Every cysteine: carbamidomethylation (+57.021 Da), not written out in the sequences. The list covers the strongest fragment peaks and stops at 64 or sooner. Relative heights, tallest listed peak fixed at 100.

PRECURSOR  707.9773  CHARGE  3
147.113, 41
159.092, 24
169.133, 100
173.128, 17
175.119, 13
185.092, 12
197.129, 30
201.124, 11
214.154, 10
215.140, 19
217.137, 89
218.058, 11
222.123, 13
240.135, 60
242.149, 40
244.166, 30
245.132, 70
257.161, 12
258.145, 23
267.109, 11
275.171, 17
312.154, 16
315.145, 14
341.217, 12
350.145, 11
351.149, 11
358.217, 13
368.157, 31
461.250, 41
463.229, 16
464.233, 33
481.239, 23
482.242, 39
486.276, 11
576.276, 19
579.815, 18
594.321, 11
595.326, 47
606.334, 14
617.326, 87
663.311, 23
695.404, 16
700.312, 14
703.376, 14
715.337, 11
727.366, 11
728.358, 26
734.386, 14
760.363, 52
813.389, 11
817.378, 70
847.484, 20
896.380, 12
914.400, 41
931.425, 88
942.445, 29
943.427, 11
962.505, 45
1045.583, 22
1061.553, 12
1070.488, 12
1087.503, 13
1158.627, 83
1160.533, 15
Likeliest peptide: LMLQDNCCGVNGPSDWQK [firm, 99%]
Modifications: only the fixed ones
Formula: C87H136N26O30S3
Calculated monoisotopic mass: 2120.9078 Da
Explained intensity: 37%
Cleavages seen: 13 of 17
From protein: Uroplakin-1b (UPK1B, O75841)
Species: Homo sapiens
Observed mass: 2120.910 Da
Order not fixed by the main ion series: L1-M2, D5-N6, G9-V10
Fragment ions: {"147.113": "y(1)", "159.092": "imm W", "217.137": "a(2)", "245.132": "b(2)", "257.161": "y(2)-18", "258.145": "y(2)-17", "275.171": "y(2)", "358.217": "b(3)", "461.250": "y(3)", "486.276": "b(4)", "576.276": "y(4)", "663.311": "y(5)", "715.337": "b(6)", "760.363": "y(6)", "817.378": "y(7)", "914.400": "y(8)-17", "931.425": "y(8)", "1070.488": "y(10)-17", "1087.503": "y(10)"}

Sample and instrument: organism=Homo sapiens. The sample: material: cell line; strain: OVKATE. Enzyme: trypsin. Fragmentation | HCD.